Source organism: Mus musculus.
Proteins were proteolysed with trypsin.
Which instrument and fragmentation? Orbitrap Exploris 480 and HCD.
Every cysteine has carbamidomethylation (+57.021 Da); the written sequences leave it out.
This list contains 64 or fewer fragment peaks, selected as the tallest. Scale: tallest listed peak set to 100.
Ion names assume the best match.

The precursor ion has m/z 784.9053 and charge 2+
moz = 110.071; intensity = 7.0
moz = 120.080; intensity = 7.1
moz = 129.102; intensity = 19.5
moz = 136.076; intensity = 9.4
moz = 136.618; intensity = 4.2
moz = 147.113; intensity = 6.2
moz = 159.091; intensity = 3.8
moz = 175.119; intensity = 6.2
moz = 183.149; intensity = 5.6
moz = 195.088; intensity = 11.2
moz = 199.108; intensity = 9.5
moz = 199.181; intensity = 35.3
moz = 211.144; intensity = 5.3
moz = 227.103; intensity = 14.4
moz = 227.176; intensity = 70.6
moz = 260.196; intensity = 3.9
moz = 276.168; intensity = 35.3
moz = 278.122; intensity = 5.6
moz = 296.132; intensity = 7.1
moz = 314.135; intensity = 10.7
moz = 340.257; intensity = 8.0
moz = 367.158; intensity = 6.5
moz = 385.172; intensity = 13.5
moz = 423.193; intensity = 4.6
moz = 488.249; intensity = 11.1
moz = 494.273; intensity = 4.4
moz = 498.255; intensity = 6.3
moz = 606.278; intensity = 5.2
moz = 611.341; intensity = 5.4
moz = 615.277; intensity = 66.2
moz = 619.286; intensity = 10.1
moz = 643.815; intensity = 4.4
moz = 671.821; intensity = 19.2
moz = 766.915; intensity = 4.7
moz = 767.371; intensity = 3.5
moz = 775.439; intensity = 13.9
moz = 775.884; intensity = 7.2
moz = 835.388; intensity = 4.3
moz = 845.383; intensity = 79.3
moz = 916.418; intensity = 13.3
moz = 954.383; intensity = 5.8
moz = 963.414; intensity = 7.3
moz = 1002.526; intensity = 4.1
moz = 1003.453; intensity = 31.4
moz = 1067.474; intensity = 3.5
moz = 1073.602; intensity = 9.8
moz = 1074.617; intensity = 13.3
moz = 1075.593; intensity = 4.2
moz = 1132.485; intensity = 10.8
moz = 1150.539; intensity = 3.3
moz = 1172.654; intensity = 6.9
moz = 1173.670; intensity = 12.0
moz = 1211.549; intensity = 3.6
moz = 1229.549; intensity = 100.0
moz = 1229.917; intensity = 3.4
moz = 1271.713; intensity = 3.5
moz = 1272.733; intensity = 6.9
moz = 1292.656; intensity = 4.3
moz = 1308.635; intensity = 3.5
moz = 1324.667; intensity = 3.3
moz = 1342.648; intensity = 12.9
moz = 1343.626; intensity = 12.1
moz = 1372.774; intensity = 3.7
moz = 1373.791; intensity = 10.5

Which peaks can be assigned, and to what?
175.12 → y1 +R
276.17 → y2 +T
488.25 → y4 +PD
619.29 → y5 +M
845.38 → y7 +PE
423.19 → y7++
916.42 → y8 +A
1003.45 → y9 +S
1132.49 → y10 +E
1229.55 → y11 +P
615.28 → y11++
1342.65 → y12 +L
671.82 → y12++
227.18 → b2 +II
340.26 → b3 +L
1211.55 → y11-H2O
606.28 → y11-H2O++
199.18 → a2
183.15 → int LP-CO
199.11 → int PE-CO
211.14 → int LP
227.10 → int PE
314.14 → int PES
385.17 → int PESA

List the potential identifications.
IILPESAPEMPDTR - confident, 99%

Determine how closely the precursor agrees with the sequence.
The calculated m/z is 784.9031, so the error is +2.8 ppm.

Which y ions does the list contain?
y1, y2, y4, y5, y7, y8, y9, y10, y11 and y12.

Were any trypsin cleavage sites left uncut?
The peptide contains none.